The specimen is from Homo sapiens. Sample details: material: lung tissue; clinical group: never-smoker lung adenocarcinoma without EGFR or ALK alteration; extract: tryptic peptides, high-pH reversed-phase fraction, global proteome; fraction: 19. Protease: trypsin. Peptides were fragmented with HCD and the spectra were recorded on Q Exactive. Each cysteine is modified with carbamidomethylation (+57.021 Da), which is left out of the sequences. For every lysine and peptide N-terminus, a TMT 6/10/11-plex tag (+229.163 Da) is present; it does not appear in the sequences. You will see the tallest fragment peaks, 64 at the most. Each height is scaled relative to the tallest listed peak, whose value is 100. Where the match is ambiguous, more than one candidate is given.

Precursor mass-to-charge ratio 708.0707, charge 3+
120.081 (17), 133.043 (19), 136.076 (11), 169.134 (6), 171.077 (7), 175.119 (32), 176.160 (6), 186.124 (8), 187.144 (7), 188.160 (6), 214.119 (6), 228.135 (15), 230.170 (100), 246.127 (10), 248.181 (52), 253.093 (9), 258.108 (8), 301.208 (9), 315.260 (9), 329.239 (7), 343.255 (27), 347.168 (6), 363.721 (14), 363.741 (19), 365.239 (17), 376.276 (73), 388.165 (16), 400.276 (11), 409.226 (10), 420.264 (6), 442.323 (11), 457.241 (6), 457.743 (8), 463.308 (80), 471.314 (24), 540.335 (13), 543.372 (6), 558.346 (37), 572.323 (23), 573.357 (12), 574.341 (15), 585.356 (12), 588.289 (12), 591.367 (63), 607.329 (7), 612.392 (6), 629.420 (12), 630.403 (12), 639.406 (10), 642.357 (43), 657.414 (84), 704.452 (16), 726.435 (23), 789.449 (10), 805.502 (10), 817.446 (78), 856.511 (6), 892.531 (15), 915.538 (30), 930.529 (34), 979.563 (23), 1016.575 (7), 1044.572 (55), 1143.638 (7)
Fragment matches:
376.28,y1
463.31,y2
591.37,y3
704.45,y4
805.50,y5
892.53,y6
979.56,y7
343.26,b1
471.31,b2
558.35,b3
657.41,b4
817.45,b5
930.53,b6
1044.57,b7
1143.64,b8
573.36,y3-H2O
574.34,y3-NH3
540.34,b3-H2O
639.41,b4-H2O
315.26,a1
629.42,a4
789.45,a5
1016.58,a7
186.12,NV-CO internal
214.12,NV internal
228.14,LN internal
388.17,CLN internal
133.04,immonium C(cam)
230.17,tag ion
Sequence: IQSVCLNVSSTLQSK, probability 99%
Molecular formula: C85[13C]8H162N22[15N]2O29S
Explained intensity: 65%
Backbone bonds with an ion: 14 of 14
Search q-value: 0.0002
Protein match: Integrator complex subunit 7 (INTS7, Q9NVH2)
Residues: 847-861
Taxon: Homo sapiens
Stretches of unproven order: none